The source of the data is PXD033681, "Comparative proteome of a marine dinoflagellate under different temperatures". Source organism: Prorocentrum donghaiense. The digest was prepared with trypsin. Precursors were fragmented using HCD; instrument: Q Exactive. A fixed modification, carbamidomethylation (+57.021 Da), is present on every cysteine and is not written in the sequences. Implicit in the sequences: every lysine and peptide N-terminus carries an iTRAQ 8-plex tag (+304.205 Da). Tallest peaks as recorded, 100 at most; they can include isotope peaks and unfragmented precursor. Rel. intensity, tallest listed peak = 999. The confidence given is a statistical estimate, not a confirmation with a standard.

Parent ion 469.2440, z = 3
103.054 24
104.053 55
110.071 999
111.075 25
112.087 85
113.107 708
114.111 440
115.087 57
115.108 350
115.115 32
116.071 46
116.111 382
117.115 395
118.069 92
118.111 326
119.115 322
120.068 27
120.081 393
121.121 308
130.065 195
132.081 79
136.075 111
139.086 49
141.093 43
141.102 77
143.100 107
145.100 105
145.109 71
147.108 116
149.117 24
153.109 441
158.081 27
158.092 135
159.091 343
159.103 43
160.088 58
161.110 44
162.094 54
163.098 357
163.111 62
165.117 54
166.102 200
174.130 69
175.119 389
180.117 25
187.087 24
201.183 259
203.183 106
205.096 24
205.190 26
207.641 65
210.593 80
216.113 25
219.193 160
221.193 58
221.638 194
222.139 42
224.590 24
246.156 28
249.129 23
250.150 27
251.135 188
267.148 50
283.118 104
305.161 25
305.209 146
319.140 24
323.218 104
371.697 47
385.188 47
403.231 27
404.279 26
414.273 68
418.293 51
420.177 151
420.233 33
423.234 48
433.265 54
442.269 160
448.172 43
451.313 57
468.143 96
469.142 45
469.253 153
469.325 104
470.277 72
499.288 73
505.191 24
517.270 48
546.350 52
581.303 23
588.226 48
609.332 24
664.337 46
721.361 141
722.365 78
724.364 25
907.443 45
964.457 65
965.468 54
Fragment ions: Imm-H at 110.071 | Imm-H+i at 111.075 | Imm-R-NH3 at 112.087 | reporter at 113.107 | reporter at 114.111 | reporter at 115.108 | reporter at 115.115 | reporter at 116.111 | reporter at 117.115 | reporter at 118.111 | reporter at 119.115 | reporter at 121.121 | y(1)-NH3 at 158.092 | Imm-W at 159.091 | y(1) at 175.119 | b(1)^2 at 221.638 | b(1)^2+i at 222.139 | b(2)^2 at 250.150 | intact tag at 305.209 | int GFN at 319.140 | b(4)^2 at 371.697 | y(3) at 403.231 | a(1) at 414.273 | b(1) at 442.269 | b(2) at 499.288 | y(4) at 517.270 | y(5) at 664.337 | y(6) at 721.361 | y(6)+i at 722.365 | y(7) at 907.443 | y(8) at 964.457 | y(8)+i at 965.468
Possible sequences:
- HGWGFNVER (prob. 99%)
Formula: C57[13C]7H92N19[15N]O16; Precursor mass error: -7.4 ppm; Intensity explained: 54%; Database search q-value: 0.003; Observed mass: 1404.710 Da